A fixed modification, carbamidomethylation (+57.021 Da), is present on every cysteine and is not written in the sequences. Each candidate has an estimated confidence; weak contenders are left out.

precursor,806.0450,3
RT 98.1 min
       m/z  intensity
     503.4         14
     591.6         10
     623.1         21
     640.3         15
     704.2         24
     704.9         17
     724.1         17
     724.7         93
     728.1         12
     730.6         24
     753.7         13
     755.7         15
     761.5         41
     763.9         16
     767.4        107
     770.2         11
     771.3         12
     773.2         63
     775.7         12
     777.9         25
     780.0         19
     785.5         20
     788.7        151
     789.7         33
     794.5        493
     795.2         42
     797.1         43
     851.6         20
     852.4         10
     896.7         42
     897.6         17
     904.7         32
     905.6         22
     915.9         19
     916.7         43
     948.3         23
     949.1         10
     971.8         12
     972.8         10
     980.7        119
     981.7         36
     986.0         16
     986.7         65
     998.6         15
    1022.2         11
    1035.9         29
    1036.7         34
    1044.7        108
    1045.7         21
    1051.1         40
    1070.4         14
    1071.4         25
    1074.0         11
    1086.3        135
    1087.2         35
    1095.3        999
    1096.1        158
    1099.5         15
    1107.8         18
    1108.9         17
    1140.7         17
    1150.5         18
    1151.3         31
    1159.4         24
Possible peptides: {"VQTQEEFFYTFNELHQNNK": 0.99}
Theoretical neutral mass: 2415.1131 Da | Intensity explained: 41% | Bonds covered: 4 of 18 | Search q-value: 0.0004 | Precursor neutral mass: 2415.113 Da | Stretches of unproven order: V1-Q2, E5-F7, F8-K19
Assignments: y17-H2O^3 or y17-NH3^3 (724.7) | y12^2 (777.9) | y15^2 (980.7) | y16^2 (1044.7) | y17-H2O^2 (1086.3) | y17^2 (1095.3)

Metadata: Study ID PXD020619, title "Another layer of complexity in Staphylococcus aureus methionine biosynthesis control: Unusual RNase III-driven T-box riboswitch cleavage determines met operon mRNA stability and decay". The sample derives from Staphylococcus aureus subsp. aureus str. Newman. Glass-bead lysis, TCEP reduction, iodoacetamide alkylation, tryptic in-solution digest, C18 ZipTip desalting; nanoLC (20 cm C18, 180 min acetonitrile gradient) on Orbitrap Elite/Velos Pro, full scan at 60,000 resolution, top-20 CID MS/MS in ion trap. Protein digestion was performed with trypsin. Tandem mass spectra were obtained by CID. Fragment m/z values are accurate only to about 0.5.